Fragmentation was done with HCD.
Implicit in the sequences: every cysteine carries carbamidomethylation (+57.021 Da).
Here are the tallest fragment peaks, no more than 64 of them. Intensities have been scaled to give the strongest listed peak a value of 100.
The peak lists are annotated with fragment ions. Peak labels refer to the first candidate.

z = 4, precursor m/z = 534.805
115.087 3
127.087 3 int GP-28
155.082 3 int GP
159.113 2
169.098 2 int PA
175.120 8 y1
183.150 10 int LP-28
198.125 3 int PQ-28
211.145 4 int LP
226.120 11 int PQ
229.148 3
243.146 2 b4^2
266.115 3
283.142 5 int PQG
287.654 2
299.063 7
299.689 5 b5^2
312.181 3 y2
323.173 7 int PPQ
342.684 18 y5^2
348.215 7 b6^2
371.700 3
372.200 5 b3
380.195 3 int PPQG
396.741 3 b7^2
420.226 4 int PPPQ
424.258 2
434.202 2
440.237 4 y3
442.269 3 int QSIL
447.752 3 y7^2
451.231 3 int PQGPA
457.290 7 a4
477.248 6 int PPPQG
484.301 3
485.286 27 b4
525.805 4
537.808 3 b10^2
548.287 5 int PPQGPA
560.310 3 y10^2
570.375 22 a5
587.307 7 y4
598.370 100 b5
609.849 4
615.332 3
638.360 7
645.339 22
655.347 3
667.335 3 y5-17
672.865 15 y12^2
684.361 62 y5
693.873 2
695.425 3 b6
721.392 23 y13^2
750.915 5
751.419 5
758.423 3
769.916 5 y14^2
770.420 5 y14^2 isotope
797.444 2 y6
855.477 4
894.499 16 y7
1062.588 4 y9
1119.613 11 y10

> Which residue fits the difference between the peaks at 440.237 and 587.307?
Between the peaks lies a gap of 147.070, matching phenylalanine (F), for which the residue mass is 147.068.

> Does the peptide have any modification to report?
The answer is no.

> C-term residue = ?
Arginine, written R.

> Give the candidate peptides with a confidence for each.
RQSILPPPQGPAPIPFQHR, 99%

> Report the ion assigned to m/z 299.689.
m/z 299.689 corresponds to b5^2, i.e. the first 5 residues (RQSIL), charge 2+.